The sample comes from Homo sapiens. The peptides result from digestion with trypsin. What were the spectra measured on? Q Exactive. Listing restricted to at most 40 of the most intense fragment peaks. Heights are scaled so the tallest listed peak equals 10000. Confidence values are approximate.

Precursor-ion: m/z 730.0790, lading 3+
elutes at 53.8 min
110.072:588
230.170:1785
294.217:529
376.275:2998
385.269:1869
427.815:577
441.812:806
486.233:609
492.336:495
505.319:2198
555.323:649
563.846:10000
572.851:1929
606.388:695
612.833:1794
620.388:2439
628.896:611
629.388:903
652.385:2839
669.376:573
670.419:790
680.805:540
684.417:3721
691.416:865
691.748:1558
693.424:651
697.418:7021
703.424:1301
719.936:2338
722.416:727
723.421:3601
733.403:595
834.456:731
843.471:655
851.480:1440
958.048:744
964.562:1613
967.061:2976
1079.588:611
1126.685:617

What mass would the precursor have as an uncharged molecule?
2187.215 Da, the result of (m/z minus 1.00728) times 3.

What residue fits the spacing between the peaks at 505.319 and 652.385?
The step is 147.066; phenylalanine (F) has residue mass 147.068 and matches it.

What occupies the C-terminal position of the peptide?
K, that is, lysine.

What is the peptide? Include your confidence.
(tmt)-K(tmt)IS(ph)LEDIQAFEK(tmt) (very high)

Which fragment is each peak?
376.275  y1 +K(tmt)
505.319  y2 +E
652.385  y3 +F
723.421  y4 +A
851.480  y5 +Q
964.562  y6 +I
1079.588  y7 +D
294.217  b1²⁺ +(tmt)-K(tmt)
555.323  b5²⁺
612.833  b6²⁺ +D
669.376  b7²⁺ +I
733.403  b8²⁺ +Q
834.456  y5-NH3
385.269  b3-H3PO4²⁺
441.812  b4-H3PO4²⁺
1126.685  b6-H3PO4
563.846  b6-H3PO4²⁺
620.388  b7-H3PO4²⁺
684.417  b8-H3PO4²⁺
719.936  b9-H3PO4²⁺
697.418  parent-H3PO4³⁺
230.170  cleaved tag

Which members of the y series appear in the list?
y1, y2, y3, y4, y5, y6 and y7.

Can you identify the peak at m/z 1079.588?
The ion observed at m/z 1079.588 is y7. It represents the last 7 residues (DIQAFEK), charge 1+.

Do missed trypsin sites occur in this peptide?
Number missed: 1, directly after K1.

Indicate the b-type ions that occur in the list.
b1, b5, b6, b7 and b8.